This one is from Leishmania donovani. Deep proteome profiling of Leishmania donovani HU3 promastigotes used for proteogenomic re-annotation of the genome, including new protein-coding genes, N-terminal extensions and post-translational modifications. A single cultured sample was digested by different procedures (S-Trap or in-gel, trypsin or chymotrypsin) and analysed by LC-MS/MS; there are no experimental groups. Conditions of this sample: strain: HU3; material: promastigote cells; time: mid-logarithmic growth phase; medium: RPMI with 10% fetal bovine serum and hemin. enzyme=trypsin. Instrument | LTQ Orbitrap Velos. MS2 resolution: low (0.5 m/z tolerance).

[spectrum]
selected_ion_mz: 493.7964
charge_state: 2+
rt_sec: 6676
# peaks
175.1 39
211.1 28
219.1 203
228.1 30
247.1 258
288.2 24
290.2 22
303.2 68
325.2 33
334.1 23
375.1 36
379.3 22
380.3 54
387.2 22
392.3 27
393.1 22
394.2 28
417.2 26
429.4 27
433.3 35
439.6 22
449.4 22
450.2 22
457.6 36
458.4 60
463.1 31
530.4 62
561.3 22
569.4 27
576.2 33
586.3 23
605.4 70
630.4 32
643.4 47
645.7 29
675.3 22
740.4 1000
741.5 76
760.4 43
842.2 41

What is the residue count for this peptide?
Its length is 8 residues.

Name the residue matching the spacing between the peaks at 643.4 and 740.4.
Observed difference: 97.0. Matching residue: proline (P). Residue mass: 97.1.

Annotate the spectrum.
175.1 = y1+, 219.1 = a2+, 247.1 = b2+, 303.2 = y2+, 530.4 = y4+, 643.4 = y5+, 740.4 = y6+, 741.5 = y6+ M+1

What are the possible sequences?
  VFPLNIQR	99%

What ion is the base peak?
The signal at m/z 740.4 corresponds to y6+, namely the last 6 residues (PLNIQR), charge 1+.

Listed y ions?
y1, y2, y4, y5 and y6.